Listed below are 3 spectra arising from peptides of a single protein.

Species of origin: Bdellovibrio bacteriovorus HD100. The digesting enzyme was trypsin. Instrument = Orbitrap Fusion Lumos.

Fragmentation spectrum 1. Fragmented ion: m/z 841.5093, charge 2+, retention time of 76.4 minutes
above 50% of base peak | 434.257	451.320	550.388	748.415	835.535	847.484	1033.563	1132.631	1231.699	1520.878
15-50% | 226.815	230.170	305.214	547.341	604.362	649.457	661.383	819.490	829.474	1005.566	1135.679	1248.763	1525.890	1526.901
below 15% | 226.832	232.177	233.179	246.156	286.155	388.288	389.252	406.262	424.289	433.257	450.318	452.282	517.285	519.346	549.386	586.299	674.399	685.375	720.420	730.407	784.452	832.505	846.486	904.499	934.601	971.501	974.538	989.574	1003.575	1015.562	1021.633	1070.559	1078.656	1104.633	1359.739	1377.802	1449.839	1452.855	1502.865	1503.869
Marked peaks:
internal VW: 286.155
cleaved tag: 305.214
a1: 406.262
b1: 434.257
y1: 451.320
a2: 519.346
b2: 547.341
y2: 550.388
b3: 604.362
y3: 649.457
b4: 661.383
a5: 720.420
b5-H2O: 730.407
b5: 748.415
a6: 819.490
b6-H2O: 829.474
p-H2O^2: 832.505
y4: 835.535
b6: 847.484
y5: 934.601
a7: 1005.566
b7-H2O: 1015.562
y6: 1021.633
b7: 1033.563
y7: 1078.656
a8: 1104.633
b8: 1132.631
y8: 1135.679
b9: 1231.699
y9: 1248.763
Call: (tmtpro)-EIGGSVWVVK(tmtpro)
ID confidence: 99%
Close rivals: none in contention

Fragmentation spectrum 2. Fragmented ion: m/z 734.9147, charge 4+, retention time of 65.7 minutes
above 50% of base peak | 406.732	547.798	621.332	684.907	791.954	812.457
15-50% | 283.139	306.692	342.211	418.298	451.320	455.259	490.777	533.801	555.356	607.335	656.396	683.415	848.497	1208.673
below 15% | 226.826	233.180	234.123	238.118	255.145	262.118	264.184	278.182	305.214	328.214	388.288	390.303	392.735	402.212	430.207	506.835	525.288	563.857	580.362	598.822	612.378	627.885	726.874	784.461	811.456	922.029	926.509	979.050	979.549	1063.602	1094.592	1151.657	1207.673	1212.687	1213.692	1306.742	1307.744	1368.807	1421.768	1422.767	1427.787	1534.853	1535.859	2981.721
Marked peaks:
internal NF-CO: 234.123
internal NF: 262.118
b2^2: 278.182
internal PAN: 283.139
cleaved tag: 305.214
b3^2: 306.692
b4^2: 342.211
a1: 390.303
b5^2: 406.732
b1: 418.298
internal PANF: 430.207
y1: 451.320
b6^2: 455.259
b7^2: 490.777
y3^2: 506.835
b8^2: 547.798
b2: 555.356
y4^2: 563.857
y2: 580.362
b3: 612.378
b9^2: 621.332
y6^2: 627.885
y7^2: 656.396
b4: 683.415
y8^2: 684.907
b11-NH3^2: 726.874
a5: 784.461
y10^2: 791.954
b5: 812.457
y11^2: 848.497
y12^2: 922.029
y13^2: 979.050
p^3: 979.549
b8: 1094.592
y8: 1368.807
Call: (tmtpro)-LHGAEPANFLDVGGGANK(tmtpro)EK(tmtpro)
ID confidence: 99%
Close rivals: none in contention

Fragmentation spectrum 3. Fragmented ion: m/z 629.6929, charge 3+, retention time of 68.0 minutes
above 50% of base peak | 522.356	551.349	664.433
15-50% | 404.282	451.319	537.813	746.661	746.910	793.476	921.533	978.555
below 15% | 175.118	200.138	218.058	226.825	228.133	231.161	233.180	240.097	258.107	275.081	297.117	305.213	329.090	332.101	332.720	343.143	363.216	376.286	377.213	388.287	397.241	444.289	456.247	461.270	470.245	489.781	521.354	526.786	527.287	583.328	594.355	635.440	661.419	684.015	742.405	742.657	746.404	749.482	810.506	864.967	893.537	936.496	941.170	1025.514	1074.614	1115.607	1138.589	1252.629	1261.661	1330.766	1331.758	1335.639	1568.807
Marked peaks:
internal NI-CO: 200.138
internal GC(cam): 218.058
internal NI: 228.133
internal EQ-H2O: 240.097
internal EQ: 258.107
internal C(cam)N: 275.081
cleaved tag: 305.213
internal GC(cam)N: 332.101
a1: 376.286
b1: 404.282
y1: 451.319
y2: 522.356
b2: 551.349
y3: 635.440
b3: 664.433
y4: 749.482
b4: 793.476
a5: 893.537
b5: 921.533
b6: 978.555
b7: 1138.589
b8: 1252.629
Call: (tmtpro)-VFIEQGC(cam)NIAK(tmtpro)
ID confidence: 99%
Close rivals: none in contention

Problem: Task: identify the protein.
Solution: Succinate--CoA ligase [ADP-forming] subunit beta (sucC, Q6MGW1).

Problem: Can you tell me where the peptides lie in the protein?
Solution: EIGGSVWVVK (37-46), VFIEQGCNIAK (96-106), LHGAEPANFLDVGGGANKEK (278-297).

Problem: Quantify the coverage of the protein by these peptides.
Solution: They cover 11% of the protein, 41 of its 387 residues.